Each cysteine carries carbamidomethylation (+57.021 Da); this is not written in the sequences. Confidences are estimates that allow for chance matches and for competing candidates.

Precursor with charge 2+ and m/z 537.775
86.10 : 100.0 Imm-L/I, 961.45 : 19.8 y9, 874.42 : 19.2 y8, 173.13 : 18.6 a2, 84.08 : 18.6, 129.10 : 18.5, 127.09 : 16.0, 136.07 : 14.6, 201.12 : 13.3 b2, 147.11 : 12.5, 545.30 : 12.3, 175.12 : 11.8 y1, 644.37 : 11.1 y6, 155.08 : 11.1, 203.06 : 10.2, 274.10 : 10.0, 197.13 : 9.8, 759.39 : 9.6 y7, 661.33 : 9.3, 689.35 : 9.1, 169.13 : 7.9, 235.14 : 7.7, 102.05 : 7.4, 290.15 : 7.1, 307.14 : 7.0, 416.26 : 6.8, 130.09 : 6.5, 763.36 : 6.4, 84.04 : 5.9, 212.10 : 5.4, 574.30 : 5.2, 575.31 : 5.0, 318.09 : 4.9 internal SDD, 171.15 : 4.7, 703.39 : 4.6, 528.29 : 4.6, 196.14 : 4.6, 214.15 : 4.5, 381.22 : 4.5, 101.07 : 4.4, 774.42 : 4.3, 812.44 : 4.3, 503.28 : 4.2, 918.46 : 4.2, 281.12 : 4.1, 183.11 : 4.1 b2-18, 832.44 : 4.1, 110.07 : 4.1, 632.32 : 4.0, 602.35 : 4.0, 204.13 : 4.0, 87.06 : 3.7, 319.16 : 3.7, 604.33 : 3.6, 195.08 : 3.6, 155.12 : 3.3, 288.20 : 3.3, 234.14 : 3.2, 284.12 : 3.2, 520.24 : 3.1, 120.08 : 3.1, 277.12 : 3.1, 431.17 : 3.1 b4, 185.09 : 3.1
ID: LSDDIGALDR, probability 99%
Mods: none; Matched intensity: 39%; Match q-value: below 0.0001; From protein: Upstream stimulatory factor 1 (USF1, A0A671UHC0); Position in protein: 250-259
Apparently also in the isolation window: GPGSISGPLCK/2 at m/z 536.78, with 147.11: y1; 155.08: b2; 212.10: b3; 307.14: y2; 574.30: y5; 661.33: y6; 918.46: y9

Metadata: The sample analysed here came from Sparus aurata. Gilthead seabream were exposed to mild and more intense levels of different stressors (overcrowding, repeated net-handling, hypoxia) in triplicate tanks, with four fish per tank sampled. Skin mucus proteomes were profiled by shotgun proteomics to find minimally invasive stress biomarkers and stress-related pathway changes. Sample details: material: skin mucus; treatment: hypoxia. Digestion: trypsin. Instrument: Q Exactive.